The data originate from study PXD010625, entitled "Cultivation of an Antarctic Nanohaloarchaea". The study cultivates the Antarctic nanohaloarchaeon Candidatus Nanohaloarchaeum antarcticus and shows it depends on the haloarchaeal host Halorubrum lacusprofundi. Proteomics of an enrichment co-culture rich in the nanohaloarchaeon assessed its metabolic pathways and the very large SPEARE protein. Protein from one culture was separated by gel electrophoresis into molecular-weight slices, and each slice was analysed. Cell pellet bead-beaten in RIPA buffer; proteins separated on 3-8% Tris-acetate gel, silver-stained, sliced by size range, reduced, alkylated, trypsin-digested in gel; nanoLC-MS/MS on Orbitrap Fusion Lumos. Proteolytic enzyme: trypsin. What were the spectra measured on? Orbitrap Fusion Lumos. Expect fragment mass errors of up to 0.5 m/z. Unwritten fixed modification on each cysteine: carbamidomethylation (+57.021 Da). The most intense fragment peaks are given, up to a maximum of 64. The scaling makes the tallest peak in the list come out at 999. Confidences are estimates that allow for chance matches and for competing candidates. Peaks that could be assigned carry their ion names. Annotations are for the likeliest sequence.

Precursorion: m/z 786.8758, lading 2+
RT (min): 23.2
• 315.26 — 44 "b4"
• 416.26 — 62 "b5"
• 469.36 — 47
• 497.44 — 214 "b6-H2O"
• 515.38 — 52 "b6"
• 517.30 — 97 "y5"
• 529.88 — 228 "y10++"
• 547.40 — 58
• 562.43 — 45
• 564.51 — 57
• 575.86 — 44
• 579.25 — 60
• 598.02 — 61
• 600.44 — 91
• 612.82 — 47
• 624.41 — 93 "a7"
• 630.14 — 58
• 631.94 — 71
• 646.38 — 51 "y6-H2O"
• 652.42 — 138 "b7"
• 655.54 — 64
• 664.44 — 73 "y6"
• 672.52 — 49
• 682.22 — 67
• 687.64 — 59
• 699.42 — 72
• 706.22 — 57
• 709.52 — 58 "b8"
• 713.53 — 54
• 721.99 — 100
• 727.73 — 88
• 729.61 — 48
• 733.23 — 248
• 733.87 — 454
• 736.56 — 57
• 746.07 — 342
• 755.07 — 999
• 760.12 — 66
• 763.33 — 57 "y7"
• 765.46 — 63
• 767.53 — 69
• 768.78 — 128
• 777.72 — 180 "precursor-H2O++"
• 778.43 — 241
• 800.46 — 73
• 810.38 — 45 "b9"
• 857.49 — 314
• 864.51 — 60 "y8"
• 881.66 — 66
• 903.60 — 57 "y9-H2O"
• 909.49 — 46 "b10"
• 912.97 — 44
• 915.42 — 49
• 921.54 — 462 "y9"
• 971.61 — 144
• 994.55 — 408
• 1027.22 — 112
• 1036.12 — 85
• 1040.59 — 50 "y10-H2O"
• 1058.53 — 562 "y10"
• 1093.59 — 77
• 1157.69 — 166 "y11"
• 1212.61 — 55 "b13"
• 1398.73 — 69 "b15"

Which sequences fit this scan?
AGADTVHGTVM(+15.99)GVGER
Posterior probability: 0.99